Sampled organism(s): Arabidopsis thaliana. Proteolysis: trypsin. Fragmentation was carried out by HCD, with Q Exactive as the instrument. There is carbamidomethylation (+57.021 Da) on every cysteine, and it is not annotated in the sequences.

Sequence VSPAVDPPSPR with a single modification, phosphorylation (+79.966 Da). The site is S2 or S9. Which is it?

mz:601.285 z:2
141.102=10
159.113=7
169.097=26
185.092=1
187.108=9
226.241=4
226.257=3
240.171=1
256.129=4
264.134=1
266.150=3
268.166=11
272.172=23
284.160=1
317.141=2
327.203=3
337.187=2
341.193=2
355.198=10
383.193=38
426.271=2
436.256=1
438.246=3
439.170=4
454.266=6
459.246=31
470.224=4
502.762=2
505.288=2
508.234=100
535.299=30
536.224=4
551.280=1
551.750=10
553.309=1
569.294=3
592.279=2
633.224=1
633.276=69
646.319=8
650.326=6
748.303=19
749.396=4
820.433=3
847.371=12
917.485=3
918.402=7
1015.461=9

Take y9 2+ at 508.234, y5 at 633.276 and y6 at 748.303: this evidence fits S9 and not S2. The site is S9: VSPAVDPPS[Phospho]PR.

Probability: 99%
Assignments:
159.113,a2
169.097,b2-H2O
185.092,SP internal
187.108,b2
256.129,SPA internal
266.150,b3-H2O
268.166,PAV internal
272.172,y2
284.160,b3
317.141,y5 2+
327.203,a4
337.187,b4-H2O
341.193,y3-H3PO4
355.198,b4
383.193,PAVD internal
426.271,a5
436.256,b5-H2O
438.246,y4-H3PO4
439.170,y3
454.266,b5
459.246,y9-H3PO4 2+
502.762,y10-H3PO4 2+
508.234,y9 2+
535.299,y5-H3PO4
536.224,y4
551.280,b6-H2O
551.750,y10 2+
569.294,b6
592.279,precursor-H2O 2+
633.276,y5
650.326,y6-H3PO4
748.303,y6
749.396,y7-H3PO4
820.433,y8-H3PO4
847.371,y7
917.485,y9-H3PO4
918.402,y8
1015.461,y9